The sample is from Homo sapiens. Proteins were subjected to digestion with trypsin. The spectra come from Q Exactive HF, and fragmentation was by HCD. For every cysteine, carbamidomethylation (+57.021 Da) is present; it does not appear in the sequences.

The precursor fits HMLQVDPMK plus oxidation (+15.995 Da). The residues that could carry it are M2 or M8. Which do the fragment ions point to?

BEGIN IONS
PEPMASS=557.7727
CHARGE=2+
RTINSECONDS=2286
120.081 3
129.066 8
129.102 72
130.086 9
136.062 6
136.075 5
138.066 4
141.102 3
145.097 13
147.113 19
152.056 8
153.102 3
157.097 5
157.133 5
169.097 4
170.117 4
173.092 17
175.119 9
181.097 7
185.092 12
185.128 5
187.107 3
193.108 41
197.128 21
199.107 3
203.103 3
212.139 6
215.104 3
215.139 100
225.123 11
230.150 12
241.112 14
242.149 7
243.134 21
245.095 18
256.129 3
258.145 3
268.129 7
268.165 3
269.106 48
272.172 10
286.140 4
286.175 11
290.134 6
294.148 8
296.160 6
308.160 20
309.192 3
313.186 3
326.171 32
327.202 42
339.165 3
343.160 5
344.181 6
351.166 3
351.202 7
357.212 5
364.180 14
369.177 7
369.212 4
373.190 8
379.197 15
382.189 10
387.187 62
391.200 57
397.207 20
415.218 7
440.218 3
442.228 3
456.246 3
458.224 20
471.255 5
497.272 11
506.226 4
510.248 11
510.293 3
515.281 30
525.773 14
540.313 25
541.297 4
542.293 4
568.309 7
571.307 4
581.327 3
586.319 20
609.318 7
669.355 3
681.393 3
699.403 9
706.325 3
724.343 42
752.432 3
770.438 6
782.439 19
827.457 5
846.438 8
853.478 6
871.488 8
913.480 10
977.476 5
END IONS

M8, not M2, is consistent with b2 at 269.106, y3 at 391.200 and b6 at 724.343. The modification lies on M8, hence HMLQVDPM[Oxidation]K.

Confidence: 0.99
Explained peaks: 129.102 [y1-H2O] | 391.200 [y3] | 269.106 [b2] | 724.343 [b6] | 327.202 [y3-CH4SO] | 147.113 [y1] | 782.439 [y7-CH4SO] | 364.180 [b3-H2O] | 525.773 [p-CH4SO²⁺] | 241.112 [a2] | 230.150 [y2-CH4SO] | 510.248 [b4] | 913.480 [y8-CH4SO] | 382.189 [b3] | 130.086 [y1-NH3] | 846.438 [y7] | 294.148 [y2] | 373.190 [y3-H2O] | 609.318 [b5] | 296.160 [b5-H2O²⁺] | 977.476 [y8] | 343.160 [internal-QVD] | 506.226 [y4] | 541.297 [y5-CH4SO] | 442.228 [y4-CH4SO] | 456.246 [internal-LQVD] | 669.355 [y6-CH4SO]